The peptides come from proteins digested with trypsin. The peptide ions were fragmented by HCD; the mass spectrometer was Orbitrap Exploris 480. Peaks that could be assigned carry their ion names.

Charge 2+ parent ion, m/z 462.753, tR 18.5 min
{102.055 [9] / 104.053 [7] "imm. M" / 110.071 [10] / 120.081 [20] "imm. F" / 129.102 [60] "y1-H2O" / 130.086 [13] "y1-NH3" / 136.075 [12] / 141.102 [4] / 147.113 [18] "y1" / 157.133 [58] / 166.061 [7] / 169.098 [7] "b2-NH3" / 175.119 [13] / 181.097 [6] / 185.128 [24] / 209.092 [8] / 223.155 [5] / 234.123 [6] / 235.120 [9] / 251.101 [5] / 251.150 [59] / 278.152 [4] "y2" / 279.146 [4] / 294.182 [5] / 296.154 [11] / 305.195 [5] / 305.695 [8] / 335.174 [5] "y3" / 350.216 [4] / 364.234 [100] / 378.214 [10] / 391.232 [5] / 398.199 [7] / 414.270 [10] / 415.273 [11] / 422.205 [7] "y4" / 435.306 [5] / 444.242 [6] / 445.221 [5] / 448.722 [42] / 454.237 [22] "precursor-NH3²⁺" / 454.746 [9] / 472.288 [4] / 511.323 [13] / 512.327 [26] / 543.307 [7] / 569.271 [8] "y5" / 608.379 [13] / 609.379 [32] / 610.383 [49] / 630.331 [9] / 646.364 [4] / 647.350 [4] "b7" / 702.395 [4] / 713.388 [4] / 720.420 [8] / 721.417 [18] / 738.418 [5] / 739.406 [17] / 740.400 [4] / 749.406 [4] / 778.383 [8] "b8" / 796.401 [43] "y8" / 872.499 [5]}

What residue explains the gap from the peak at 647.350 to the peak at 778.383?
Difference 131.033, in line with methionine (M) (residue mass 131.040).

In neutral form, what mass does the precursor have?
In daltons, 923.491, from (m/z − 1.00728) × 2.

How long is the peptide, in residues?
9 residues long.

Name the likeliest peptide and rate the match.
KGGLFSGMK, almost certain

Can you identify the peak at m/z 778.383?
The peak at m/z 778.383 is the ion b8, which here means the first 8 residues (KGGLFSGM), charge 1+.

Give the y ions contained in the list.
y1, y2, y3, y4, y5 and y8.